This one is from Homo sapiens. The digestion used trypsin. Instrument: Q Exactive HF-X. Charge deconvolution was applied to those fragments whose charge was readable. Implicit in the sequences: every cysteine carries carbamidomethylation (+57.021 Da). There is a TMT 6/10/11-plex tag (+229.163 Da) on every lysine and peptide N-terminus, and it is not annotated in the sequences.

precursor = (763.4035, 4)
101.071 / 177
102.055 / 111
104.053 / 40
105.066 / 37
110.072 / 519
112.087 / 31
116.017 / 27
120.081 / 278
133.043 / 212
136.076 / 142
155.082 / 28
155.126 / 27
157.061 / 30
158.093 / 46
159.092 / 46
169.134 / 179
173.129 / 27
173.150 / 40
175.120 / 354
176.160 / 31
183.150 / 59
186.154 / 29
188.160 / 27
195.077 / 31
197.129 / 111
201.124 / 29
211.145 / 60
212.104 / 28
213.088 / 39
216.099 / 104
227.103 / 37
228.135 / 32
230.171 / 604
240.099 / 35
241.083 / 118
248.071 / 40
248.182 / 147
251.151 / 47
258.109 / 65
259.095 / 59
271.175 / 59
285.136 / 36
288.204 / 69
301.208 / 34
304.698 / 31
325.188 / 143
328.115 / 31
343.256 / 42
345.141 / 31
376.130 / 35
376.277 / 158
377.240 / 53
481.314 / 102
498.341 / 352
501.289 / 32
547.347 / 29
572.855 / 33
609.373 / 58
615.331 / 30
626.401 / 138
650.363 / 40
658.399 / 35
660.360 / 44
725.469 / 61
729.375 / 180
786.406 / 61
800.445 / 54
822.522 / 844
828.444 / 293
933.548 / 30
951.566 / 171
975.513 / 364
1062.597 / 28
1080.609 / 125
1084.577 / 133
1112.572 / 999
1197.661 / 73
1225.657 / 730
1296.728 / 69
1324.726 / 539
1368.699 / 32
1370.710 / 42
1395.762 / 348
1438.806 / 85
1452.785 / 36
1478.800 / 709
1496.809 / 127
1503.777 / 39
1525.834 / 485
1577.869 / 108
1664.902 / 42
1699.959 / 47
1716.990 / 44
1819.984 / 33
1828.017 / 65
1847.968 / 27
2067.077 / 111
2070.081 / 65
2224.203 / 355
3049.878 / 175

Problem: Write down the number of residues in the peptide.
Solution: Residues: 25.

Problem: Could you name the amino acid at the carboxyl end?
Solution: Arginine, R.

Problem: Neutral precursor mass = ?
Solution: Subtract 1.00728 from the m/z and multiply the result by 4: 3049.585 Da.

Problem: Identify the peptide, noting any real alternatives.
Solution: {"AAENNVFHLVATVCSQEEPVQPLLR": 0.98}

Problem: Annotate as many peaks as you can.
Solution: 1112.572 (b8), 822.522 (y7), 1225.657 (b9), 1478.800 (b12-H2O), 230.171 (whole tag), 1324.726 (b10), 110.072 (Imm-H), 975.513 (b7), 175.120 (y1), 498.341 (y4), 1395.762 (b11), 828.444 (b6), 120.081 (Imm-F), 133.043 (Imm-C(cam)), 729.375 (b5), 169.134 (int. PV-CO), 101.071 (Imm-Q), 951.566 (y8), 325.188 (int. PVQ), 626.401 (y5), 1084.577 (a8), 1496.809 (b12), 1080.609 (y9), 241.083 (int. EE-H2O), 197.129 (int. PV), 102.055 (Imm-E), 1577.869 (b13-H2O), 216.099 (int. SQ), 481.314 (y4-NH3), 1197.661 (a9), 1296.728 (a10), 288.204 (y2), 258.109 (int. QE), 725.469 (y6), 211.145 (int. PL), 183.150 (int. PL-CO), 259.095 (int. EE), 271.175 (y2-NH3), 609.373 (y5-NH3), 800.445 (a6), 251.151 (int. HL), 158.093 (y1-NH3), 248.071 (int. CS), 227.103 (int. EP), 285.136 (int. FH), 240.099 (int. QE-H2O), 376.130 (int. CSQ), 301.208 (b1), 501.289 (b3), 228.135 (int. VQ), 112.087 (Imm-R-NH3), 345.141 (int. SQE), 615.331 (b4), 933.548 (y8-H2O), 201.124 (int. TV), 1062.597 (y9-H2O), 173.129 (int. TV-CO)

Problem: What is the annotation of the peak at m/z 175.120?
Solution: m/z 175.120: y1, the last residue (R), charge 1+.